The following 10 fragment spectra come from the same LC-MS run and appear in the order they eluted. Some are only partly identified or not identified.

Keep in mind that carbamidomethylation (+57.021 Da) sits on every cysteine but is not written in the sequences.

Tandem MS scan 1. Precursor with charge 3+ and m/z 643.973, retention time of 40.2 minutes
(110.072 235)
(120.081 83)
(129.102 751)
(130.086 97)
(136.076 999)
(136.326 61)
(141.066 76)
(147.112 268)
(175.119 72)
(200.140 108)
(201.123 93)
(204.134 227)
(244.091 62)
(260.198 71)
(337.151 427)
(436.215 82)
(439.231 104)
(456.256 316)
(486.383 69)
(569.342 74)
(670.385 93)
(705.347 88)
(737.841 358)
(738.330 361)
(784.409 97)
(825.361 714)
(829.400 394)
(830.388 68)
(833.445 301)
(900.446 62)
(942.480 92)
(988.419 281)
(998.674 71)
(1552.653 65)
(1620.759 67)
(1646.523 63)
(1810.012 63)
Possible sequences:
1) AKASLN[Deamidated]GADIYSGCCTLK (leaning)
Observed mass: 1928.897 Da
Fragment assignments: y1 at 147.112 | y2 at 260.198 | y6 at 738.330 | y7 at 825.361 | y8 at 988.419 | y15 2+ at 830.388 | b2 at 200.140 | b9 at 829.400 | b10 at 942.480 | y1-H2O at 129.102 | y1-NH3 at 130.086 | b15-NH3 at 1552.653 | int. SL at 201.123 | int. N[Deamidated]GA at 244.091 | immonium Y at 136.076

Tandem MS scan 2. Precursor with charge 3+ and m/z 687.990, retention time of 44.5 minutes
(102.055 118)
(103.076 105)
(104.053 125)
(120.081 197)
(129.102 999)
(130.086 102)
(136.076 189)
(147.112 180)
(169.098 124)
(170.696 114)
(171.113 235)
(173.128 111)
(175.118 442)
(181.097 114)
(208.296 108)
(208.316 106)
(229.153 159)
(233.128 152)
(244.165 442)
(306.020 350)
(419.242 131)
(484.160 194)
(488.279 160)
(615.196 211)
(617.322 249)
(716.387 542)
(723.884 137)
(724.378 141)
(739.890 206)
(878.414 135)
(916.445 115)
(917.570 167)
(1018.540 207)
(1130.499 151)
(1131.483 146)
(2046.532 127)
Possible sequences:
1) ACDHMPSLMSSKVEELAR with an M+1 precursor (fairly confident)
Mods: only the fixed ones
Chemical formula: C84H141N25O29S3
Calculated monoisotopic mass: 2059.9489 Da
Observed mass: 2060.948 Da (M+1 peak)
Fragment assignments: y1 at 175.118 | y4 at 488.279 | y5 at 617.322 | y6 at 716.387 | y9 at 1018.540 | y13 2+ at 723.884 | b4 at 484.160 | b5 at 615.196 | immonium E at 102.055 | immonium M at 104.053

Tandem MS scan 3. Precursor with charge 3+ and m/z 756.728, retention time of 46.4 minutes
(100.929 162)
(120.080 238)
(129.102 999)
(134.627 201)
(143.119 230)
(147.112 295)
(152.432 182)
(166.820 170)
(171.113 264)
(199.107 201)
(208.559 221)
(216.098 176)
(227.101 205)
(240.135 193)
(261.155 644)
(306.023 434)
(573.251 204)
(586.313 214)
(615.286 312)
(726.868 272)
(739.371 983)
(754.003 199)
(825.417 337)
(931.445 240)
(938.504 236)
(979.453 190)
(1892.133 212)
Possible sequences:
1) [Acetyl]-NRSNTPILVDGKDVMPEVNK (doubtful)
Observed mass: 2267.162 Da
Fragment assignments: y1 at 147.112 | y2 at 261.155 | y5 at 586.313 | y8 at 931.445 | b5 at 615.286 | b7 at 825.417 | b8 at 938.504 | b13 2+ at 726.868 | y1-H2O at 129.102

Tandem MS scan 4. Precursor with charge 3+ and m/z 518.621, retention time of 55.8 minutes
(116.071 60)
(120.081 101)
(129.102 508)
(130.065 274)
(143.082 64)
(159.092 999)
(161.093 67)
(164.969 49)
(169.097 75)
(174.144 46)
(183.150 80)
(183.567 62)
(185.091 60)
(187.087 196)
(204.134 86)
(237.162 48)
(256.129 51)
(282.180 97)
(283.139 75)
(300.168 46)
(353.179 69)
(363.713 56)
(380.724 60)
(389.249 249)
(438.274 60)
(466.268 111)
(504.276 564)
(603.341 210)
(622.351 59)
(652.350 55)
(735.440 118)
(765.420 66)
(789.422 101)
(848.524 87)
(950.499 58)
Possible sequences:
1) LPSPALWWVN[Deamidated]GKGK (fairly confident)
Mods: deamidation on N10
Chemical formula: C75H112N18O18
Calculated monoisotopic mass: 1552.8402 Da
Observed mass: 1552.841 Da
Fragment assignments: y2 at 204.134 | y4 at 389.249 | y5 at 504.276 | y6 at 603.341 | y7 at 789.422 | b5 at 466.268 | b7 at 765.420 | y1-H2O at 129.102 | a2 at 183.150 | int. PA at 169.097 | int. PS at 185.091 | int. SPA at 256.129 | int. PAL at 282.180 | int. LW at 300.168 | int. PSPA at 353.179 | immonium W at 159.092

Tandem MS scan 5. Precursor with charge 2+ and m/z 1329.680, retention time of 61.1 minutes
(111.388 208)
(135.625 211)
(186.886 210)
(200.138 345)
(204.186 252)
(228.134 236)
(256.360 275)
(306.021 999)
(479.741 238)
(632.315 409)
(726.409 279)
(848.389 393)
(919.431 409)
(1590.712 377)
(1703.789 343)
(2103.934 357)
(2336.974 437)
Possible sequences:
1) AKAIVAGDEVIQEVDTVASECPSLR with an M+1 precursor (fairly confident)
Mods: only the fixed ones
Chemical formula: C112H189N31O41S
Calculated monoisotopic mass: 2656.3378 Da
Observed mass: 2657.345 Da (M+1 peak)
Fragment assignments: y5 at 632.315 | y7 at 848.389 | y8 at 919.431 | b2 at 200.138 | b8 at 726.409 | int. VAG at 228.134

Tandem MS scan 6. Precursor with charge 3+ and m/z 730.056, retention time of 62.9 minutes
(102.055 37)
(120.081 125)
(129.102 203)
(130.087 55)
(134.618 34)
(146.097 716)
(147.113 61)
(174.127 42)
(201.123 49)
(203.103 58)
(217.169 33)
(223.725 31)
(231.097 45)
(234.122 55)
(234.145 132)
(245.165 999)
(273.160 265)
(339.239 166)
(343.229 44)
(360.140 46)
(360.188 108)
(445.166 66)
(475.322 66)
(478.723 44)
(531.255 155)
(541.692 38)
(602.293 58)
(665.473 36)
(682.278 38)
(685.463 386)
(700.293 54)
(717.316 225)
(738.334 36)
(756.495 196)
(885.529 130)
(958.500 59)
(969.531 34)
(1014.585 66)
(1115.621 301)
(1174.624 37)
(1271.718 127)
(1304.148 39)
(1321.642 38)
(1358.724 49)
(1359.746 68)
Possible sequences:
1) [Delta:H(2)C(2)]-VFSNGADLSGVTEEAPLKLSK (fairly confident)
Mods: an acetaldehyde adduct on the N-terminus
Calculated monoisotopic mass: 2187.1423 Da
Observed mass: 2187.146 Da
Fragment assignments: y1 at 147.113 | y2 at 234.145 | y4 at 475.322 | y6 at 685.463 | y6 2+ at 343.229 | y7 at 756.495 | y8 at 885.529 | y9 at 1014.585 | y10 at 1115.621 | y12 at 1271.718 | y19 2+ at 958.500 | b2 at 273.160 | b3 at 360.188 | b5 at 531.255 | b6 at 602.293 | b7 at 717.316 | y1-H2O at 129.102 | y1-NH3 at 130.087 | b7-NH3 at 700.293 | a2 at 245.165 | int. LS at 201.123 | int. TE-CO at 203.103 | int. TE at 231.097 | int. PLK at 339.239 | int. TEE at 360.140 | immonium E at 102.055 | immonium F at 120.081

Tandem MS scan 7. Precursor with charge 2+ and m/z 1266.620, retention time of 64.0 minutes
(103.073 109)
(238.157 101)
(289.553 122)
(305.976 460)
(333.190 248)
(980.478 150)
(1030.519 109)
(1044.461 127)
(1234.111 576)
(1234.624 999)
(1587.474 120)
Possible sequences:
1) AAPGDRTM[Oxidation]LDSLWAAGQELQAWK with an M+1 precursor (tentative)
2) AAP[Oxidation]GDRTMLDSLWAAGQELQAWK with an M+1 precursor (doubtful)
The site of the modification is ambiguous.
Observed mass: 2531.225 Da (M+1 peak)
Fragment assignments, taking the likeliest candidate: y2 at 333.190 | y9 at 1030.519 | b10 at 1044.461 | b10-CH4SO at 980.478

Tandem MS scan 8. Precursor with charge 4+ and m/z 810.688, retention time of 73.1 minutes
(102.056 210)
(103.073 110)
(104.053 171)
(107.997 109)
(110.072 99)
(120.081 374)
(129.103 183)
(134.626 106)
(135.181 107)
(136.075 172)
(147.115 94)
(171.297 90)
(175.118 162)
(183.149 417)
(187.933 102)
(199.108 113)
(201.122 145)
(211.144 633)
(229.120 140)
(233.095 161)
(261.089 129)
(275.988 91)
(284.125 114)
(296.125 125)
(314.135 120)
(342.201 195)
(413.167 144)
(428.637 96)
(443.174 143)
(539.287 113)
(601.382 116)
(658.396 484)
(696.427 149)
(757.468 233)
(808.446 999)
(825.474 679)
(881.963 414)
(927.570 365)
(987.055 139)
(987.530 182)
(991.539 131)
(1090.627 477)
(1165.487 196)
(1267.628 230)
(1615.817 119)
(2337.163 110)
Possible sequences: unknown
Observed mass: 3238.723 Da

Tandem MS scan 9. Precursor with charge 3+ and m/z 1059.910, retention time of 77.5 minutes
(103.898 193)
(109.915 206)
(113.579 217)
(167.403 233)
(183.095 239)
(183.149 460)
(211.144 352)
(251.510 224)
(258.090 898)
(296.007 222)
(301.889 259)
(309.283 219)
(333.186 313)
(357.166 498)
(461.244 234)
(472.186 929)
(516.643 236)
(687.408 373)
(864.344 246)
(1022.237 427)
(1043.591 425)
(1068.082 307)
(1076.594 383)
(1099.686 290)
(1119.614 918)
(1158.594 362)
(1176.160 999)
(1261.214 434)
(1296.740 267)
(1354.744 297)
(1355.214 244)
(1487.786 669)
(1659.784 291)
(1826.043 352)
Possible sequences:
1) IPCVDAGLISPLVQLLNSKDQEVLLQTGR with an M+1 precursor (leaning)
Observed mass: 3176.708 Da (M+1 peak)
Fragment assignments: y3 at 333.186 | y4 at 461.244 | y6 at 687.408 | y9 at 1043.591 | y10 at 1158.594 | y13 at 1487.786 | y20 2+ at 1119.614 | y21 2+ at 1176.160 | y23 2+ at 1261.214 | y24 2+ at 1296.740 | b2 at 211.144 | a2 at 183.149 | int. PC at 258.090 | int. PCVD at 472.186

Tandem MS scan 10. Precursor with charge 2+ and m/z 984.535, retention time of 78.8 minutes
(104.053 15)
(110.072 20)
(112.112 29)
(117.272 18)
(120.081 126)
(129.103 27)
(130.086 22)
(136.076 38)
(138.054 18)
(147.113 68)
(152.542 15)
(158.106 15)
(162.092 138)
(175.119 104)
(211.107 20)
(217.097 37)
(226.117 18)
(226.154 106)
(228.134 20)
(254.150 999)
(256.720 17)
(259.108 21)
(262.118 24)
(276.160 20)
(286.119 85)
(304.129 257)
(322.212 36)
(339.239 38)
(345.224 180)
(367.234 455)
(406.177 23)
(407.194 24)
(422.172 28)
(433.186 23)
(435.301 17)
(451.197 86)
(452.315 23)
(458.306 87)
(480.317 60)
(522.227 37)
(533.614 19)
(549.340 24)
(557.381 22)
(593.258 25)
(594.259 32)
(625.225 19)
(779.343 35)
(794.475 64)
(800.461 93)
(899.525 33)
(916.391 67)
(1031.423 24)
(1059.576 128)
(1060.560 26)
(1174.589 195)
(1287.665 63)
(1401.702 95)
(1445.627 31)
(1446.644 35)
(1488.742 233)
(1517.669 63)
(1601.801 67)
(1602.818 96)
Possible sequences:
1) [Delta:H(2)C(2)]-LNIISNLDCVNEVIGIR (fairly confident)
Mods: an acetaldehyde adduct on the N-terminus
Calculated monoisotopic mass: 1967.0510 Da
Observed mass: 1967.055 Da
Fragment assignments: y1 at 175.119 | y3 at 345.224 | y4 at 458.306 | y5 at 557.381 | y7 at 800.461 | y8 at 899.525 | y9 at 1059.576 | y10 at 1174.589 | y11 at 1287.665 | y12 at 1401.702 | y13 at 1488.742 | b2 at 254.150 | b3 at 367.234 | b4 at 480.317 | b7 at 794.475 | b5-H2O at 549.340 | a1 at 112.112 | a2 at 226.154 | a3 at 339.239 | int. NI at 228.134

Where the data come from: The analysed material came from Homo sapiens. Recorded for this sample: run type: fraction series; material: kidney cortex biopsy, pooled; fraction: gel slice 12. The sample was digested using trypsin. The data come from Q Exactive HF.